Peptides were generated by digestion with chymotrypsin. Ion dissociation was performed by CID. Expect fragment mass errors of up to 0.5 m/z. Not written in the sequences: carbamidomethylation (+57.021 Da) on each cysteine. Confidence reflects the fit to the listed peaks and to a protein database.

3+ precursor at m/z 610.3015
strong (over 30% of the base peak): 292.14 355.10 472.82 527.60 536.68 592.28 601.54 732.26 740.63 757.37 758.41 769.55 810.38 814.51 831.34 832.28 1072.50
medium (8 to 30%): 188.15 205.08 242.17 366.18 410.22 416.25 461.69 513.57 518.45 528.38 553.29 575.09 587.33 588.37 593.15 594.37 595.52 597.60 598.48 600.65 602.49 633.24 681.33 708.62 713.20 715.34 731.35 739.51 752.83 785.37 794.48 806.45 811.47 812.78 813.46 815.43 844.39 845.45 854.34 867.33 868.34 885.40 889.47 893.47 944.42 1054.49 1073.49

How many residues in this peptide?
Residues: 17.

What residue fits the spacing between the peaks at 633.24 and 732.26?
A gap of 99.02 fits valine (V), residue mass 99.07.

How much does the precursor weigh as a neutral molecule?
Using (m/z − 1.00728) × 3, the mass is 1827.883 Da.

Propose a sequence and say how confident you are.
  NSNAMDVVLQPSPALSW | 99%

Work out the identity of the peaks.
205.08 [y1]; 292.14 [y2]; 416.25 [b8++]; 472.82 [b9++]; 536.68 [b10++]; 633.24 [b6]; 732.26 [b7]; 757.37 [y7]; 758.41 [y7 13C]; 769.55 [b15++]; 831.34 [b8]; 832.28 [b8 13C]; 885.40 [y8]; 944.42 [b9]; 1054.49 [b10-H2O]; 1072.50 [b10]; 1073.49 [b10 13C]